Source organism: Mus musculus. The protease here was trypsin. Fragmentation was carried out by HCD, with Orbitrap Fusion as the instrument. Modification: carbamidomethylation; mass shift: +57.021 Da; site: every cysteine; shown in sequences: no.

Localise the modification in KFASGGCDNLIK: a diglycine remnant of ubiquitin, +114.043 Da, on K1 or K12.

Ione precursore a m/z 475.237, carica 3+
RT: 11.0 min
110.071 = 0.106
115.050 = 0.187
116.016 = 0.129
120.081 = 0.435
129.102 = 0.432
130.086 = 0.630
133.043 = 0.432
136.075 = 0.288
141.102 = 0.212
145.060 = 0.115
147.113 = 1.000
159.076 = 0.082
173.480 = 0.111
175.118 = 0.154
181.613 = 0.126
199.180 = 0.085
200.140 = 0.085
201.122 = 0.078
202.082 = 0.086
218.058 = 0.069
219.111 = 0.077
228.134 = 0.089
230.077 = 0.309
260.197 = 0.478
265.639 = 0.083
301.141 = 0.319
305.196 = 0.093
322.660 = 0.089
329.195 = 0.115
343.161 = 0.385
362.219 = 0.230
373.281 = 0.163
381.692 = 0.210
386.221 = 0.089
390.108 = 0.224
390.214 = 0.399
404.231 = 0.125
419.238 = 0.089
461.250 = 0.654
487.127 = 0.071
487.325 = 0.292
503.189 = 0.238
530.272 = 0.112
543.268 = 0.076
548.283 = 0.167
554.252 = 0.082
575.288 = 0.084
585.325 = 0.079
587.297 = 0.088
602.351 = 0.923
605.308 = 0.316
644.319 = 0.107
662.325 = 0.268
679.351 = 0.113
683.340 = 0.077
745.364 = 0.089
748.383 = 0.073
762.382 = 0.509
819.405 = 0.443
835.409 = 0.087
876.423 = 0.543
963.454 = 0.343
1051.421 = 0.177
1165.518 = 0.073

Checked against y1+ at 147.113, b3+ at 461.250 and y5+ at 602.351: K1 fits, no fit for K12. K1 carries the modification: K[GG]FASGGCDNLIK.

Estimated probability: 0.99
Explained peaks:
- 147.113: y1+ +K
- 260.197: y2+ +I
- 373.281: y3+ +L
- 487.325: y4+ +N
- 602.351: y5+ +D
- 762.382: y6+ +C
- 381.692: y6++
- 819.405: y7+ +G
- 876.423: y8+ +G
- 963.454: y9+ +S
- 390.214: b2+ +K[GG]F
- 461.250: b3+ +A
- 548.283: b4+ +S
- 605.308: b5+ +G
- 662.325: b6+ +G
- 1051.421: b9+ +CDN
- 129.102: y1-H2O+
- 130.086: y1-NH3+
- 585.325: y5-NH3+
- 530.272: b4-H2O+
- 265.639: b4-H2O++
- 587.297: b5-H2O+
- 644.319: b6-H2O+
- 322.660: b6-H2O++
- 362.219: a2+
- 115.050: int. GG
- 145.060: int. SG
- 159.076: int. AS
- 200.140: int. NL-CO
- 202.082: int. SGG
- 218.058: int. GC
- 219.111: int. FA
- 228.134: int. NL
- 230.077: int. DN
- 343.161: int. DNL
- 390.108: int. CDN
- 503.189: int. CDNL
- 120.081: immonium F
- 133.043: immonium C(cam)